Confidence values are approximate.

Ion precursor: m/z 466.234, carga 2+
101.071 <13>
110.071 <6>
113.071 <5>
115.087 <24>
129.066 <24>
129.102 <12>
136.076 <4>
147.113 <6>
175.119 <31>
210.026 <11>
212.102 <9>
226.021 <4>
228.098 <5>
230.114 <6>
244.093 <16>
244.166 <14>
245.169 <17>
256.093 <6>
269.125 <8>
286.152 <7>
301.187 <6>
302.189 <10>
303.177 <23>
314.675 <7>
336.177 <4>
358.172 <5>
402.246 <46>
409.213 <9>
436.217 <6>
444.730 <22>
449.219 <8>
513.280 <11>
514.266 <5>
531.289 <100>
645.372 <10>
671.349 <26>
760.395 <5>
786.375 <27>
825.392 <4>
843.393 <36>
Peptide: AGDR(cit)EVQR
Confidence: 90%
Alternatives: none close
PTMs: citrullination on R4
Formula: C36H62N14O15
Share of listed intensity explained: 62%
Cleavages seen: 6 of 7
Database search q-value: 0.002
Species: Homo sapiens
Neutral mass: 930.453 Da
Order taken from the database: A1-G2
Peak labels:
a2: 101.07
b2: 129.07
y1: 175.12
b3: 244.09
y2-17: 286.15
y2: 303.18
y5-17^2: 336.18
y3: 402.25
y4-18: 513.28
y4-17: 514.27
y4: 531.29
y5-17: 671.35
y6-17: 786.38
y7-17: 843.39

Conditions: Digestion: trypsin. MS instrument: Q Exactive | fragmentation: HCD.